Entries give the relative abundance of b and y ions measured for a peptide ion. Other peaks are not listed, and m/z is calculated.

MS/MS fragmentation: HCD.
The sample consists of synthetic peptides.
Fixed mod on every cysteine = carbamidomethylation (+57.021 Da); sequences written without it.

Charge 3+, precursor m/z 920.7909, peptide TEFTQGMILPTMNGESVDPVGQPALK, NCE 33
[147.113,10.4] y1
[231.098,24.5] b2
[260.197,10.9] y2
[331.234,4.2] y3
[378.166,8.9] b3
[405.248,13.0] y8^2+
[428.287,88.3] y4
[462.761,1.7] y9^2+
[479.214,4.8] b4
[556.345,2.2] y5
[613.367,33.7] y6
[664.294,5.1] b6
[712.435,10.7] y7
[795.334,8.7] b7
[809.488,100.0] y8
[870.435,8.6] y17^2+
[908.418,10.3] b8
[924.515,41.4] y9
[926.977,2.8] y18^2+
[1021.502,6.3] b9
[1023.583,11.0] y10
[1110.615,20.1] y11
[1239.658,3.1] y12
[1296.679,9.8] y13
[1410.722,5.9] y14
[1541.763,2.5] y15
[1739.863,2.7] y17

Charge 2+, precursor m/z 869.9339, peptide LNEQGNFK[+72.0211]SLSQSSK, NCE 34
[147.113,40.2] y1
[228.134,74.5] b2
[234.145,21.5] y2
[321.177,54.5] y3
[357.177,33.2] b3
[449.235,18.2] y4
[536.267,72.7] y5
[649.352,31.2] y6
[736.384,100.0] y7
[813.392,12.6] y14^2+
[936.500,44.0] y8
[1083.568,37.7] y9
[1197.611,21.6] y10
[1254.632,59.3] y11

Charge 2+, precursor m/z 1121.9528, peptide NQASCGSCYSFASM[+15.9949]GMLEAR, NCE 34
[175.119,38.1] y1
[243.109,100.0] b2
[246.156,45.7] y2
[314.146,42.8] b3
[375.199,23.1] y3
[401.178,10.5] b4
[488.283,18.2] y4
[676.345,37.0] y6
[823.380,10.1] y7
[910.412,23.2] y8
[981.449,31.3] y9
[1128.518,9.9] y10
[1215.550,32.5] y11
[1378.613,12.4] y12
[1682.697,8.3] y15

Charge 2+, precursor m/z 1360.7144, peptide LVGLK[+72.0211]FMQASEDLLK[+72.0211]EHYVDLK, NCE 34
[147.113,28.4] y1
[213.160,43.1] b2
[260.197,59.2] y2
[270.181,100.0] b3
[375.224,36.2] y3
[383.265,17.9] b4
[474.292,26.2] y4
[583.381,14.5] b5
[637.356,39.6] y5
[730.450,16.9] b6
[774.414,85.2] y6
[861.490,9.1] b7
[903.457,43.6] y7
[989.549,11.5] b8
[1060.586,10.8] b9
[1103.573,50.0] y8
[1169.585,9.0] y18^2+
[1216.657,37.2] y9
[1254.638,6.8] y20^2+
[1287.662,10.5] b21^2+
[1329.741,29.3] y10
[1391.688,8.2] b12
[1444.768,25.8] y11
[1573.811,12.9] y12
[1660.843,38.7] y13
[1731.880,45.0] y14
[1859.938,9.5] y15
[1990.979,19.5] y16

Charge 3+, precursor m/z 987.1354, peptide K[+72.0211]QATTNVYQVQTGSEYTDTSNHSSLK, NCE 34
[147.113,15.0] y1
[260.197,12.3] y2
[329.182,100.0] b2
[347.229,13.0] y3
[400.219,60.0] b3
[408.217,8.2] b7^2+
[434.261,28.0] y4
[489.748,12.5] b8^2+
[501.267,11.1] b4
[545.262,8.1] y10^2+
[571.320,29.4] y5
[626.794,7.1] y11^2+
[685.363,18.6] y6
[716.357,37.5] b6
[772.395,28.0] y7
[813.866,8.6] y15^2+
[815.426,88.8] b7
[873.442,43.2] y8
[978.489,22.5] b8
[988.469,32.8] y9
[1089.517,73.0] y10
[1106.548,20.1] b9
[1205.616,15.7] b10
[1252.580,59.2] y11
[1381.623,16.0] y12
[1468.655,26.5] y13
[1525.677,61.5] y14
[1626.724,56.2] y15
[1754.783,14.2] y16
[1853.851,19.8] y17